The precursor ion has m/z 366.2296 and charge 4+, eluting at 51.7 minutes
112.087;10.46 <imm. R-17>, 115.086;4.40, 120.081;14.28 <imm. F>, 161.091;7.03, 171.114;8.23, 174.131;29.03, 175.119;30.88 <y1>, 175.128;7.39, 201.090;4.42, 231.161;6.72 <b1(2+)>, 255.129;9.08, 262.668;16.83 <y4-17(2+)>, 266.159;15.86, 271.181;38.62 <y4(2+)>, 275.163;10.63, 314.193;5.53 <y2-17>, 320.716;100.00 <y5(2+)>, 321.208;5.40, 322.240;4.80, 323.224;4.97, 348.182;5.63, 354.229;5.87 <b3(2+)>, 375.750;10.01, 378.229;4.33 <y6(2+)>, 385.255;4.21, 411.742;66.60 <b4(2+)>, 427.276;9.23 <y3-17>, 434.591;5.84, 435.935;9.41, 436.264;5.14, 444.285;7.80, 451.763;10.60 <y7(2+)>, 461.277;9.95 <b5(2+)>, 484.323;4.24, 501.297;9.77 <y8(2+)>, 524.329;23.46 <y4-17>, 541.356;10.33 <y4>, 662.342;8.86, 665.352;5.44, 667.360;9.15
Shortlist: {"(+304.21)-RVFDVPIRR": "99%"}
Molecular formula: C60[13C]7H113N19[15N]2O15 | Precursor error: -0.5 ppm | Matched intensity: 67% | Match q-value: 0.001 | Protein's organism: Homo sapiens | Residues the ladder does not order: P6-R8

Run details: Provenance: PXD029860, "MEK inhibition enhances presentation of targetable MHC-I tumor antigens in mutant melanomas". Source species: Homo sapiens. Cleaved with trypsin. Mass spectrometer Orbitrap Exploris 480, fragmentation HCD.